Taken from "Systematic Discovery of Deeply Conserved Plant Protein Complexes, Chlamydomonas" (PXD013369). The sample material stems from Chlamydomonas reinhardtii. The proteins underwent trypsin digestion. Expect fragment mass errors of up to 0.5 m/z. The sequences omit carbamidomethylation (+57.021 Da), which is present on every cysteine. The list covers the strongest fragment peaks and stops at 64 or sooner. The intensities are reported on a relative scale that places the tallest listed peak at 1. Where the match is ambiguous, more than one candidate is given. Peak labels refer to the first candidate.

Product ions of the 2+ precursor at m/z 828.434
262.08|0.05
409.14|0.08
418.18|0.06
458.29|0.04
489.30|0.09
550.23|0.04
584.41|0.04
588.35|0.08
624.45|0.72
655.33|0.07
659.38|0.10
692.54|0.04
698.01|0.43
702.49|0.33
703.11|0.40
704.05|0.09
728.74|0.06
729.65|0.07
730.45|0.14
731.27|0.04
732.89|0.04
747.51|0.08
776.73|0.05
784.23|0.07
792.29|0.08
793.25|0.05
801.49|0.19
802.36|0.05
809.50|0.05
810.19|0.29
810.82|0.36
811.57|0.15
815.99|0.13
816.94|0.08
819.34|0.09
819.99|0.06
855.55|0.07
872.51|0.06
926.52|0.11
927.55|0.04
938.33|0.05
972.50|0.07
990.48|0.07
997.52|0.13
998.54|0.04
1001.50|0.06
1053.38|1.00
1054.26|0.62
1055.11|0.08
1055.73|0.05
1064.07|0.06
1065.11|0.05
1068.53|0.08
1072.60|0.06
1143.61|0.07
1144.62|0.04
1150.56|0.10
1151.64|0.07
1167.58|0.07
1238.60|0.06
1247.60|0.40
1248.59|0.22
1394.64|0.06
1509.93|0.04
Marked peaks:
m/z 418.18: y4
m/z 489.30: y5
m/z 584.41: b7
m/z 588.35: y6
m/z 655.33: b8
m/z 659.38: y7
m/z 730.45: y8
m/z 731.27: y8 iso1
m/z 801.49: y9
m/z 802.36: y9 iso1
m/z 819.34: prec-H2O^2
m/z 872.51: y10
m/z 926.52: b11
m/z 927.55: b11 iso1
m/z 997.52: b12
m/z 998.54: b12 iso1
m/z 1001.50: y11
m/z 1068.53: b13
m/z 1072.60: y12
m/z 1143.61: y13
m/z 1144.62: y13 iso1
m/z 1150.56: b14-NH3
m/z 1151.64: b14-NH3 iso1
m/z 1167.58: b14
m/z 1238.60: b15
m/z 1509.93: b18
Putative peptide: AAEAAVAAEAAAAVAEAAK
How sure: 99%
Modifications: none
Elemental formula: C70H118N20O26
Calculated mass: 1654.8526 Da
Cleavages seen: 11 of 18
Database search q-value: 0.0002
Protein match: ATP-dependent DNA helicase (CHLRE_06g296150v5, A0A2K3DQP7)
Protein positions: 737-755
Measured neutral mass: 1654.853 Da